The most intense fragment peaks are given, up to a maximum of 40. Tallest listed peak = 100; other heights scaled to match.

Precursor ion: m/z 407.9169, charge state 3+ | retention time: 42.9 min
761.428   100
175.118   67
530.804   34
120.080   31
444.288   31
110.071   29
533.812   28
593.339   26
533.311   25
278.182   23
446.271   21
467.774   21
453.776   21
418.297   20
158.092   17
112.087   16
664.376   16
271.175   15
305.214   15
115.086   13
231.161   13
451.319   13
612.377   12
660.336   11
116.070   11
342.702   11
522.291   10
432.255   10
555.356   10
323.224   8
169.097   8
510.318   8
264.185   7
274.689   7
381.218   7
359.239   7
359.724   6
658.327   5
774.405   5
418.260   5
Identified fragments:
* 112.087 = R-NH3 immonium
* 120.080 = F immonium
* 158.092 = y1-NH3
* 169.097 = PA internal
* 175.118 = y1
* 231.161 = b1^2+
* 271.175 = y2-NH3
* 305.214 = cleaved tag
* 359.239 = y3
* 381.218 = y7^2+
* 432.255 = b5^2+
* 446.271 = y4
* 467.774 = b6^2+
* 593.339 = y5
* 612.377 = b3-NH3
* 664.376 = y6
* 761.428 = y7
Best match: [+304.2071]-RPAFSAIR
Est. probability: 99%
Calculated mass: 1220.7314 Da
Precursor mass error: -2.1 ppm
Intensity explained: 54%
Cleavages seen: 7 of 7
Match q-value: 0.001
Species: Homo sapiens
Specificity: one end was not made by the enzyme
Residues whose order the peaks leave open: none

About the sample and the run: The material is from Homo sapiens. Proteins were subjected to digestion with trypsin. For these measurements the instrument was Orbitrap Exploris 480 and fragmentation was done by HCD.